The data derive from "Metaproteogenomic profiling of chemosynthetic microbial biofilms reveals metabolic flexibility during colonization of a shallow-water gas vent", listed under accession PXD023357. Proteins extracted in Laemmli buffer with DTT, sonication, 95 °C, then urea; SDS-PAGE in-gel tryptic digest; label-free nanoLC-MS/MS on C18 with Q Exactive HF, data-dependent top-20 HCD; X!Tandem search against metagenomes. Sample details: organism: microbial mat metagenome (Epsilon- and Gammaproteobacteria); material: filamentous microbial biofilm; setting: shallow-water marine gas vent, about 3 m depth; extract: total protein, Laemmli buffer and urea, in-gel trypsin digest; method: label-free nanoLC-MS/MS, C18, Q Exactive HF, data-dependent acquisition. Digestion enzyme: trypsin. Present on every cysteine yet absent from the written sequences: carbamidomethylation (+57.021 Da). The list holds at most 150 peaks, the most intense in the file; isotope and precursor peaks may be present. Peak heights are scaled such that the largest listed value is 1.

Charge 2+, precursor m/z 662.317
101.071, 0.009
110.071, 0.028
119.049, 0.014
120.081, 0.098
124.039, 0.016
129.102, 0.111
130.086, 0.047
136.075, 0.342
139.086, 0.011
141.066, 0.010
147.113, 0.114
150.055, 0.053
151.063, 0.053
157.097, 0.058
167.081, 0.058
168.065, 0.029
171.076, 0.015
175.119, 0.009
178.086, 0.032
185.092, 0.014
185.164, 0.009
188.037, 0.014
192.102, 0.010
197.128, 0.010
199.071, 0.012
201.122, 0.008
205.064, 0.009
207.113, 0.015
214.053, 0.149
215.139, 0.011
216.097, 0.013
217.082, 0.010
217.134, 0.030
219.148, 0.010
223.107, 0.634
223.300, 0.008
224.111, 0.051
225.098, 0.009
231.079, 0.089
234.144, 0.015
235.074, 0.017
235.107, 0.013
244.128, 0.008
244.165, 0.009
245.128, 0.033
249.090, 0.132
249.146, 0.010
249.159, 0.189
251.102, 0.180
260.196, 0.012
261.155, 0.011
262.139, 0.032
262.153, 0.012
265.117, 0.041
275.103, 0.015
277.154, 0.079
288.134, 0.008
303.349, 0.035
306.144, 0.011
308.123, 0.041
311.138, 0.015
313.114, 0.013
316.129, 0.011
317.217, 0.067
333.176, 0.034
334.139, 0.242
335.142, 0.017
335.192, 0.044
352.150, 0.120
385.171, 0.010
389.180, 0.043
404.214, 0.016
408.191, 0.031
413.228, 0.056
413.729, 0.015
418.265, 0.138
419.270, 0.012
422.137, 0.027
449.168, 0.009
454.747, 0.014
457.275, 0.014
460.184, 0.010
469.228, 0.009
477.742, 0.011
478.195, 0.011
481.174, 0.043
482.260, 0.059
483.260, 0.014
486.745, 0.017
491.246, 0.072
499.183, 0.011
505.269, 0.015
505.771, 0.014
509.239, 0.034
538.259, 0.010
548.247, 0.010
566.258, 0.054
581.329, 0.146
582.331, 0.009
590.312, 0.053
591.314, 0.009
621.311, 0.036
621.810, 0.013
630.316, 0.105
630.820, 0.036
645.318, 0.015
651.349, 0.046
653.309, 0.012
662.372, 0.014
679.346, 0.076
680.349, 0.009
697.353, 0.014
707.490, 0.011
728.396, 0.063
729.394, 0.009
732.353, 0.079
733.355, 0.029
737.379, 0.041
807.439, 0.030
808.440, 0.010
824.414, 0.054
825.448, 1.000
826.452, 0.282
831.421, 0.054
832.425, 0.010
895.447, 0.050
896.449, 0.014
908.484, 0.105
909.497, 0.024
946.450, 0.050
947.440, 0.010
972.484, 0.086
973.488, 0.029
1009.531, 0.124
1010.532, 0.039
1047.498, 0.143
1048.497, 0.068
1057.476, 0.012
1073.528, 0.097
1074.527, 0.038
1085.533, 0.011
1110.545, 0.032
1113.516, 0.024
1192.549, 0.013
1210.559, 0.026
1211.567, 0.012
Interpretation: SYTM[Oxidation]PFYTGLK, 99%
Modified residues: oxidation on M4
Intensity explained: 66%
Residues whose order the peaks leave open: S1-Y2
Peak assignments:
147.113  y1
260.196  y2
317.217  y3
418.265  y4
581.329  y5
728.396  y6
825.448  y7
413.228  y7(2+)
972.484  y8
486.745  y8(2+)
1073.528  y9
251.102  b2
352.150  b3
499.183  b4
129.102  y1-H2O
130.086  y1-NH3
807.439  y7-H2O
908.484  y8-CH4SO
454.747  y8-CH4SO(2+)
477.742  y8-H2O(2+)
1009.531  y9-CH4SO
334.139  b3-H2O
481.174  b4-H2O
1113.516  b10-CH4SO
223.107  a2
630.316  parent-CH4SO(2+)
653.309  parent-H2O(2+)
217.134  internal PF-CO
231.079  internal TM[Oxidation]-H2O
245.128  internal PF
249.090  internal TM[Oxidation]
265.117  internal YT
311.138  internal FY
408.191  internal PFY
509.239  internal PFYT
566.258  internal PFYTG
679.346  internal PFYTGL
120.081  Imm-F
136.075  Imm-Y
224.111  a2 M+1
335.142  b3-H2O M+1
413.729  y7(2+) M+1
419.270  y4 M+1
582.331  y5 M+1
630.820  parent-CH4SO(2+) M+1
680.349  internal PFYTGL M+1
729.394  y6 M+1
808.440  y7-H2O M+1
826.452  y7 M+1
973.488  y8 M+1
1010.532  y9-CH4SO M+1
1074.527  y9 M+1